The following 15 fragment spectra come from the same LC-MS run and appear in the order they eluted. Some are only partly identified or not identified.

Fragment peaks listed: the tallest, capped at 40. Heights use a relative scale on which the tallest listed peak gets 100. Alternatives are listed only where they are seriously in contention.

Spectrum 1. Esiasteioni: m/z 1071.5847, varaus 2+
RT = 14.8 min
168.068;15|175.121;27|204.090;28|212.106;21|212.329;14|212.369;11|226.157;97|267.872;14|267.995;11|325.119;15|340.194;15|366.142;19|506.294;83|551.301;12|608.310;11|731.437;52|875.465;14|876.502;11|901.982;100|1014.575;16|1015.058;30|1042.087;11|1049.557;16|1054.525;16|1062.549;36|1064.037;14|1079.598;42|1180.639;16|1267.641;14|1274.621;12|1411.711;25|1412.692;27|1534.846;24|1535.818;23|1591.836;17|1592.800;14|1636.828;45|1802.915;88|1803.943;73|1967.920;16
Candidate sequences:
  GGPKPGGGPGLSTPGGHPKPPHR: very likely
PTMs: none
Specificity: one end was not made by the enzyme
Residues whose order the peaks leave open: G1-P3, P5-G7, P9-L11, P14-H17, P18-K19, P20-H22
Matched peaks: y19^2 at 901.982 | int PK at 226.157 | y19 at 1802.915 | y6 at 731.437 | b19 at 1636.828 | y10 at 1079.598 | p-H2O^2 at 1062.549 | y1 at 175.121 | b17 at 1411.711 | y15 at 1534.846 | b3 at 212.106 | y16 at 1591.836 | y11 at 1180.639 | b4 at 340.194 | b11 at 875.465 | y12 at 1267.641 | b7 at 551.301 | b8 at 608.310

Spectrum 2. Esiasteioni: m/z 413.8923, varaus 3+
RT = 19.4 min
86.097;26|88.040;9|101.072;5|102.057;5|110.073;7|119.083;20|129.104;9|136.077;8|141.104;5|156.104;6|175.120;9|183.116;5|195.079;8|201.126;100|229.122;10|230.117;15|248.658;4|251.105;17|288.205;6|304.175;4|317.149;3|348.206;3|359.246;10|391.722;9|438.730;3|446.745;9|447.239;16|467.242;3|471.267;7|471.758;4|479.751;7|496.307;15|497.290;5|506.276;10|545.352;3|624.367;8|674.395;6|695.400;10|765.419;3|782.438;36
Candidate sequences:
  DITQSAQHALR: near certain
PTMs: none
Specificity: one end was not made by the enzyme
Residues whose order the peaks leave open: D1-I2, T3-Q4
Matched peaks: a2 at 201.126 | y7 at 782.438 | immonium L/I at 86.097 | y8-NH3^2 at 447.239 | int TQ at 230.117 | y4 at 496.307 | b2 at 229.122 | y6 at 695.400 | y9^2 at 506.276 | y3 at 359.246 | y1 at 175.120 | y7^2 at 391.722 | a1 at 88.040 | y8-H2O^2 at 446.745 | y5 at 624.367 | immonium H at 110.073 | y2 at 288.205 | immonium Q at 101.072 | y4^2 at 248.658 | y5-NH3^2 at 304.175 | y6^2 at 348.206 | int TQS at 317.149 | y7-NH3 at 765.419

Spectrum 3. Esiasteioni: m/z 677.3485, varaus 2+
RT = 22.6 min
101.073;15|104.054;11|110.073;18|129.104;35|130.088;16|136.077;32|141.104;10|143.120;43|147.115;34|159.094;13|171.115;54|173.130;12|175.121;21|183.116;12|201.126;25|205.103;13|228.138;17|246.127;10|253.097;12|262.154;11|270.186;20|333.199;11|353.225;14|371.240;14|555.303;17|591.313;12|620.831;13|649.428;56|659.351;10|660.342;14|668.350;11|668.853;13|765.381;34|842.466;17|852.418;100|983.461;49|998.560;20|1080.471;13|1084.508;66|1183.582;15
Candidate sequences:
  GIVTMSSSTEVSR: near certain
PTMs: none
Specificity: one end was not made by the enzyme
Residues whose order the peaks leave open: G1-I2, T9-V11
Matched peaks: y8 at 852.418 | y10 at 1084.508 | b2 at 171.115 | y9 at 983.461 | a2 at 143.120 | y7 at 765.381 | int VT at 201.126 | y1 at 175.121 | b3 at 270.186 | y11 at 1183.582 | b4-H2O at 353.225 | y6-H2O at 660.342 | b4 at 371.240 | p-H2O^2 13C at 668.853 | int VT-CO at 173.130 | y5 at 591.313 | int VT-H2O at 183.116 | p-H2O^2 at 668.350 | y2 at 262.154 | immonium M at 104.054

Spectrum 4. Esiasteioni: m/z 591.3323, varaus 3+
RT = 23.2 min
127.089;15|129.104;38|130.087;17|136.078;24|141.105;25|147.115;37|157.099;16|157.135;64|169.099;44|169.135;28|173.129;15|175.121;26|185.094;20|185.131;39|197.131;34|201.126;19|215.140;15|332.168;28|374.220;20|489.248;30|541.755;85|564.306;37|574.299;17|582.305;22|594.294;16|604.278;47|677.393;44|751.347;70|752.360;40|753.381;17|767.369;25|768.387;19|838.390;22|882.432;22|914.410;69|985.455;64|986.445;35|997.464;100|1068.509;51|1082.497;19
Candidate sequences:
  ISQHQISTSIITSTQK: very likely
PTMs: none
Specificity: one end was not made by the enzyme
Residues whose order the peaks leave open: I1-S2, Q3-I10, T12-Q15
Matched peaks: y6 at 677.393 | y1-H2O at 129.104 | y5 at 564.306 | y1 at 147.115 | b2 at 201.126 | y1-NH3 at 130.087 | a2 at 173.129

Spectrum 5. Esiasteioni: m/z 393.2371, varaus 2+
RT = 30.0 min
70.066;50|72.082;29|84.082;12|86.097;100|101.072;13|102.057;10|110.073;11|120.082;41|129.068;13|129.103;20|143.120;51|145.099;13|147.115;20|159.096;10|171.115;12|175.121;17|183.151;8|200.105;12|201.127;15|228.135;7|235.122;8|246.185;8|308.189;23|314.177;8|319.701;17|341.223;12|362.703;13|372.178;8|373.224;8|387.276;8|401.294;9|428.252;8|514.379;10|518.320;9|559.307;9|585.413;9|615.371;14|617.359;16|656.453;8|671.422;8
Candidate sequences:
  FPLSPPK: toss-up
Matched peaks: immonium L/I at 86.097 | immonium P at 70.066 | immonium F at 120.082 | y1 at 147.115 | y1-H2O at 129.103 | y6^2 at 319.701 | immonium K-NH3 at 84.082 | y3 at 341.223 | y4 at 428.252

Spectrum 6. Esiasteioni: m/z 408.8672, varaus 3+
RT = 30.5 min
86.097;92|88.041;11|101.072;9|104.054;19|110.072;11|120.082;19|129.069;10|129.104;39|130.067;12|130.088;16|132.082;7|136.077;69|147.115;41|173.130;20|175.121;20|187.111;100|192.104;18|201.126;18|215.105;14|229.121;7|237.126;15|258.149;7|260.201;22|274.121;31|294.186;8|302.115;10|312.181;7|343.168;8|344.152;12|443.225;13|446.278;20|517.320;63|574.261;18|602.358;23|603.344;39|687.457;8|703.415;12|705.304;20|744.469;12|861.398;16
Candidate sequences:
  YTVGVMMMHR: very likely
PTMs: none
Specificity: one end was not made by the enzyme
Residues whose order the peaks leave open: Y1-V3, G4-V5
Matched peaks: immonium Y at 136.077 | y1 at 175.121 | y5 at 705.304 | immonium M at 104.054 | y4 at 574.261 | y7 at 861.398 | a2 at 237.126 | y3 at 443.225 | immonium H at 110.072 | int TVG at 258.149 | y2 at 312.181

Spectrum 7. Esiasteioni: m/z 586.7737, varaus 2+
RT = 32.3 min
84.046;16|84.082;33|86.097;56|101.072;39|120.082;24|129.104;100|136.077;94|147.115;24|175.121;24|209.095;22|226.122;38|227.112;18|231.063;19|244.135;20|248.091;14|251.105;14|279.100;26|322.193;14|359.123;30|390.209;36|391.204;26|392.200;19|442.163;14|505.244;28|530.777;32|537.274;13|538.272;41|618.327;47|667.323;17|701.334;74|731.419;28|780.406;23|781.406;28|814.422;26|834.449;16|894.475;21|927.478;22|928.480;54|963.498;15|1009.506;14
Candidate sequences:
  DDQIYSEFR: near certain
PTMs: none
Specificity: one end was not made by the enzyme
Residues whose order the peaks leave open: S6-E7
Matched peaks: immonium Y at 136.077 | y5 at 701.334 | immonium L/I at 86.097 | y4 at 538.272 | immonium Q at 101.072 | b3 at 359.123 | y6 at 814.422 | immonium F at 120.082 | y1 at 175.121 | b2 at 231.063 | immonium E-H2O at 84.046 | y2 at 322.193

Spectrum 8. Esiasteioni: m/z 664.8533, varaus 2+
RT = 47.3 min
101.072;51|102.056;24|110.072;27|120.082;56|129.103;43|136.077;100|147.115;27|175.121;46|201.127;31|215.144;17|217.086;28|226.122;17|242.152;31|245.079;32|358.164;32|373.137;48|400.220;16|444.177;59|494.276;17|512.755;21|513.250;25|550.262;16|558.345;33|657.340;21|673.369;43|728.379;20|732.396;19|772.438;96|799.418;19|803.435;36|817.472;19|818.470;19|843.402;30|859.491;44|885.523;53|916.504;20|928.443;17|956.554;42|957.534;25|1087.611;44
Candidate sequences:
  DEQAIVDVVANR: near certain
PTMs: none
Specificity: one end was not made by the enzyme
Residues whose order the peaks leave open: D1-E2, V8-N11
Matched peaks: y7 at 772.438 | b4 at 444.177 | y8 at 885.523 | immonium Q at 101.072 | b3 at 373.137 | y1 at 175.121 | y6 at 673.369 | y9 at 956.554 | y5 at 558.345 | b2 at 245.079 | a2 at 217.086 | immonium E at 102.056

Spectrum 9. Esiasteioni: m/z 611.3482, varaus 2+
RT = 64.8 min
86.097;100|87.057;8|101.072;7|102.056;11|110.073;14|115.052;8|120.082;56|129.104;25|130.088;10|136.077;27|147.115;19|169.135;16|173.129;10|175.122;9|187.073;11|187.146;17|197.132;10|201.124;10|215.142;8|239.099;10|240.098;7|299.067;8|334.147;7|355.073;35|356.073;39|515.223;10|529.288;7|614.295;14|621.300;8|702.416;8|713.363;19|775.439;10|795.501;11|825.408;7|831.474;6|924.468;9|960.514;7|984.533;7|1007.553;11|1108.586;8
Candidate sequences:
  ITDFSGIVLEK: likely
Matched peaks: immonium L/I at 86.097 | immonium F at 120.082 | y1-H2O at 129.104 | y1 at 147.115 | a2 at 187.146 | y9 at 1007.553 | immonium E at 102.056 | b2-H2O at 197.132 | y1-NH3 at 130.088 | y10 at 1108.586 | b2 at 215.142 | b6 at 621.300

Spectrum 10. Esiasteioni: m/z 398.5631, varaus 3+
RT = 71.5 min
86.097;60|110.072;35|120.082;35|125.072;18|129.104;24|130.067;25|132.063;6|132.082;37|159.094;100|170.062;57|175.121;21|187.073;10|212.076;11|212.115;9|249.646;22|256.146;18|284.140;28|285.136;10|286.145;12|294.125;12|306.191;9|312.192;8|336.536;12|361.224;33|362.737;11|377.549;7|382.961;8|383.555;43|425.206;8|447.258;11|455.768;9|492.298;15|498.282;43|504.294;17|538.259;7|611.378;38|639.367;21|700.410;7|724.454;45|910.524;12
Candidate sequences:
  WPWLLHSVR: near certain
PTMs: none
Specificity: one end was not made by the enzyme
Residues whose order the peaks leave open: S7-V8
Matched peaks: immonium W at 159.094 | immonium L/I at 86.097 | y6 at 724.454 | y4 at 498.282 | y5 at 611.378 | immonium H at 110.072 | y3 at 361.224 | b2 at 284.140 | y4^2 at 249.646 | y1 at 175.121 | a2 at 256.146 | y8^2 at 504.294 | y8^3 at 336.536 | y7 at 910.524 | y6^2 at 362.737 | y7-NH3^2 at 447.258 | y7^2 at 455.768 | y5^2 at 306.191

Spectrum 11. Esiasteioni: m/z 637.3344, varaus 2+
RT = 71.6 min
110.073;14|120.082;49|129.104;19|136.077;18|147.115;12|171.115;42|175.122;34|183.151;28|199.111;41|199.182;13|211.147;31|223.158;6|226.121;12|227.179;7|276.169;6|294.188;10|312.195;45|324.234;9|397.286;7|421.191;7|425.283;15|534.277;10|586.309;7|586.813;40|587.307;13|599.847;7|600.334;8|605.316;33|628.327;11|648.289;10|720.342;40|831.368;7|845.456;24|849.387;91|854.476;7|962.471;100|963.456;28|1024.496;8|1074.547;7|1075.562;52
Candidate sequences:
  TPLLEDALMDR: near certain
PTMs: none
Specificity: one end was not made by the enzyme
Residues whose order the peaks leave open: M9-D10
Matched peaks: y8 at 962.471 | y7 at 849.387 | y9 at 1075.562 | b3 at 312.195 | a2 at 171.115 | b2 at 199.111 | y6 at 720.342 | y10^2 at 586.813 | y1 at 175.122 | y5 at 605.316 | int PL at 211.147 | int PL-CO at 183.151 | b4 at 425.283 | y5-H2O at 587.307 | int LL-CO at 199.182 | p-H2O^2 at 628.327 | b3-H2O at 294.188 | y4 at 534.277 | int PLL at 324.234 | int LL at 227.179 | y3 at 421.191 | y7-H2O at 831.368 | a4 at 397.286

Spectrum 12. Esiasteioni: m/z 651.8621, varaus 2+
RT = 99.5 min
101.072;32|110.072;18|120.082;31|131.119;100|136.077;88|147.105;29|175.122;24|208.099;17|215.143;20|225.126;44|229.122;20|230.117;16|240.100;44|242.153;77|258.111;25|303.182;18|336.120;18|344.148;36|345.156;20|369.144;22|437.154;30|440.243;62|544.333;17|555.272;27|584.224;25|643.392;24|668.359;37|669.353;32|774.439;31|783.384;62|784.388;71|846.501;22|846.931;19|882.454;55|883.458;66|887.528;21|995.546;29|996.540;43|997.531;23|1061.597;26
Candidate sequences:
  GWTALMVAAINR: likely
Matched peaks: b9-H2O at 883.458 | b10-H2O at 996.540 | y7 at 774.439 | y6 at 643.392 | y1 at 175.122 | y8 at 887.528 | b3 at 345.156 | y5 at 544.333

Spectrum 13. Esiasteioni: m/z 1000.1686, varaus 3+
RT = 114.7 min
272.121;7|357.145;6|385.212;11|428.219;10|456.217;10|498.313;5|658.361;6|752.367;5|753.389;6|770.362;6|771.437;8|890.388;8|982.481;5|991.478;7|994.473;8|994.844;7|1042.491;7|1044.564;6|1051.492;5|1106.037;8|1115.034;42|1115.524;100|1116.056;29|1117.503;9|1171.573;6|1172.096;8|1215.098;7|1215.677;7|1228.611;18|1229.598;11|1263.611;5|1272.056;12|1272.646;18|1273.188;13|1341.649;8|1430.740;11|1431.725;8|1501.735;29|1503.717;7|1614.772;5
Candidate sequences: none found

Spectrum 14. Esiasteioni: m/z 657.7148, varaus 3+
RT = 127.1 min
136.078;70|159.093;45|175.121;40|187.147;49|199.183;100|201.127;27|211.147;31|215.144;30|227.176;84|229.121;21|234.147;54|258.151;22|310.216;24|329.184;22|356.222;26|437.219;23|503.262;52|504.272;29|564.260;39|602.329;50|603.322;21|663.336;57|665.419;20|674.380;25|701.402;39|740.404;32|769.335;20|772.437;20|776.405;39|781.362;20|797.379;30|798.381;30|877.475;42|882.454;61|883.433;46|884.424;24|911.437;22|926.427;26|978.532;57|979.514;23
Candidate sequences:
  LLEPLVTQVTTLVNTN(+0.98)SK: likely
  LLEPLVTQVTTLVN(+0.98)TNSK: long shot
Matched peaks (first sequence): a2 at 199.183 | b2 at 227.176 | y6 at 663.336 | y2 at 234.147 | y8 at 877.475 | y5 at 564.260 | y7 at 776.405 | b3 at 356.222 | int PLV at 310.216 | int VTQ at 329.184 | y11^2 at 603.322 | b6 at 665.419

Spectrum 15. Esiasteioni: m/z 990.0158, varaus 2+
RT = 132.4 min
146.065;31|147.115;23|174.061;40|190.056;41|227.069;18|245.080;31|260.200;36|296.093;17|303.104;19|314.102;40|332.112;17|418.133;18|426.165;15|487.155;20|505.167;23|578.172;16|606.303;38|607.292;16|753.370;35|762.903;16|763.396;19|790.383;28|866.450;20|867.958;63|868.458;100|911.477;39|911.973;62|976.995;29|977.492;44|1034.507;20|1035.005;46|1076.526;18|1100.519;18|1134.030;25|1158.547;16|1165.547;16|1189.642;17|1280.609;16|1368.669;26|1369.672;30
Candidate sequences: no peptide assigned

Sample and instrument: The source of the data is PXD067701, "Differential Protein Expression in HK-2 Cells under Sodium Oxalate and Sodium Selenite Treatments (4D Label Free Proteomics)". Species sampled: Homo sapiens. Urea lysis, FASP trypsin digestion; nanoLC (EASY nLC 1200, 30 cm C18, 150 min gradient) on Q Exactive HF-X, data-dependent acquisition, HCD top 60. Sample details: strain: HK-2; material: cells; treatment: sodium oxalate. Digestion was done with trypsin. Fragment ions were generated by HCD.